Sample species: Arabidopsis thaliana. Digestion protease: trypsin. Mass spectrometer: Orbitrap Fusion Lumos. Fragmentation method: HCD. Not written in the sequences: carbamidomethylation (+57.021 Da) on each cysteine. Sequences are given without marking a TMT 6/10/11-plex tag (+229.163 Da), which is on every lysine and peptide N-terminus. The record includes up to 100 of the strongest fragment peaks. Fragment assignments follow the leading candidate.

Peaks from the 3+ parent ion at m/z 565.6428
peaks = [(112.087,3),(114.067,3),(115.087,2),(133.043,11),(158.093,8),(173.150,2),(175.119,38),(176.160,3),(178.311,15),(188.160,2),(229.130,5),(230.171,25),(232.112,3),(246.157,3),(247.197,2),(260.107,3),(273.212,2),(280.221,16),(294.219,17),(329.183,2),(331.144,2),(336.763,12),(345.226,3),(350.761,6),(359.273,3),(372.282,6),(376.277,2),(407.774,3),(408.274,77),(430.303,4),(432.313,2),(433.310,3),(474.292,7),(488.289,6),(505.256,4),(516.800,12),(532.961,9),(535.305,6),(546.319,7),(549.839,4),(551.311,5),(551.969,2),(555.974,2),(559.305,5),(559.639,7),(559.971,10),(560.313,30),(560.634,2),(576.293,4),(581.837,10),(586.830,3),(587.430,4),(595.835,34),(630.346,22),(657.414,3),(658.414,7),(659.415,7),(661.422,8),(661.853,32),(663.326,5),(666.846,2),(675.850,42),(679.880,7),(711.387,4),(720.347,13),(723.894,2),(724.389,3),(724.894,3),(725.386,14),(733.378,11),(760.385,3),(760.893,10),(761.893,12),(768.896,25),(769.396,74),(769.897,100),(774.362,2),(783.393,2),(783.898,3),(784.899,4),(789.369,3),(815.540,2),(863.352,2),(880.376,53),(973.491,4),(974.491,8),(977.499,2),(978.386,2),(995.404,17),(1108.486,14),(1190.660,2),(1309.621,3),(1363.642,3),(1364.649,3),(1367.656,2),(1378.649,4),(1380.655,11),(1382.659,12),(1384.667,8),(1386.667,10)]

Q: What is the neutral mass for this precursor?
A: Subtract 1.00728 from the m/z and multiply the result by 3: 1693.907 Da.

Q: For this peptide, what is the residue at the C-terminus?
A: It is arginine (R).

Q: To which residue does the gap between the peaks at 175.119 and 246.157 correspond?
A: A residue mass of 71.037, that of alanine (A), matches the observed gap of 71.038.

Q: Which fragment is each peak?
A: y1 at 175.119 | y2 at 246.157 | y3 at 345.226 | y4 at 505.256 | y5 at 576.293 | y6 at 663.326 | y7 at 720.347 | y8 at 880.376 | y9 at 995.404 | y10 at 1108.486 | b1 at 587.430 | b1²⁺ at 294.219 | b2²⁺ at 350.761 | b3 at 815.540 | b3²⁺ at 408.274 | b4²⁺ at 488.289 | b5²⁺ at 516.800 | b6²⁺ at 560.313 | b7 at 1190.660 | b7²⁺ at 595.835 | b8²⁺ at 675.850 | b9²⁺ at 725.386 | y1-NH3 at 158.093 | y2-NH3 at 229.130 | y8-NH3 at 863.352 | y9-NH3 at 978.386 | b6-H2O²⁺ at 551.311 | b7-H2O²⁺ at 586.830 | b8-H2O²⁺ at 666.846 | precursor-H2O³⁺ at 559.639 | precursor-NH3³⁺ at 559.971 | CV-CO internal at 232.112 | CV internal at 260.107 | ACV internal at 331.144 | imm R-NH3 at 112.087 | imm C(cam) at 133.043 | tag ion at 230.171

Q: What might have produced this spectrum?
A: {"KIDCGSACVAR": "confident"}

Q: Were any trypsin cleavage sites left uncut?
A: Cleavage did not occur after K1; the total is 1.

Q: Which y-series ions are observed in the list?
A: y1, y2, y3, y4, y5, y6, y7, y8, y9 and y10.

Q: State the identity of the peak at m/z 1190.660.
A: m/z: 1190.660 | Ion: b7 | Description: the first 7 residues (KIDCGSA), charge 1+

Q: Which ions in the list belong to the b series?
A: b1, b2, b3, b4, b5, b6, b7, b8 and b9.